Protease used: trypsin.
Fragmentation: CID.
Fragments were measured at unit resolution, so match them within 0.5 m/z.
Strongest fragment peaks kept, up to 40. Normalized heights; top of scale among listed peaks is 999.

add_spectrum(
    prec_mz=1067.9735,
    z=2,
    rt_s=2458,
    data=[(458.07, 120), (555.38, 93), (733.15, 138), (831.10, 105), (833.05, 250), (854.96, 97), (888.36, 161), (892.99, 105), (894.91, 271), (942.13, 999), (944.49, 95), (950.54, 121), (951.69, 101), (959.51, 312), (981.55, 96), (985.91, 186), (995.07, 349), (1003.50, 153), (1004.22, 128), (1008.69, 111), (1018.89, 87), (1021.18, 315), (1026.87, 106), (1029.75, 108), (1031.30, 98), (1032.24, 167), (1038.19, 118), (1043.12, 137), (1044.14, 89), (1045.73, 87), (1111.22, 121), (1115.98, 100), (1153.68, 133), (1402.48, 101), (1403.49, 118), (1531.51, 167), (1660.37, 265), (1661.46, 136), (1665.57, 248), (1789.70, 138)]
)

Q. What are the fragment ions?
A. y(6) at 733.15, y(13)²⁺ at 833.05, y(15)²⁺ at 942.13, b(11) at 1402.48, b(12) at 1531.51, b(13) at 1660.37, b(14)²⁺ at 894.91, b(15)²⁺ at 959.51, b(16)²⁺ at 995.07, y(4)-NH3 at 458.07, b(13) isotope at 1661.46

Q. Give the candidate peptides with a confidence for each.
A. {"HDCDLLREQYEEEQEAK": "99%"}

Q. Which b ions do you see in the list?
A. b11, b12, b13, b14, b15 and b16.

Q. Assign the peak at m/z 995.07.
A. m/z 995.07 is labelled b(16)²⁺, which refers to the first 16 residues (HDCDLLREQYEEEQEA), charge 2+.

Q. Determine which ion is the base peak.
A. That's y(15)²⁺ at m/z 942.13, in other words the last 15 residues (CDLLREQYEEEQEAK), charge 2+.

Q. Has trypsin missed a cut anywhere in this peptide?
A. 1, after R7.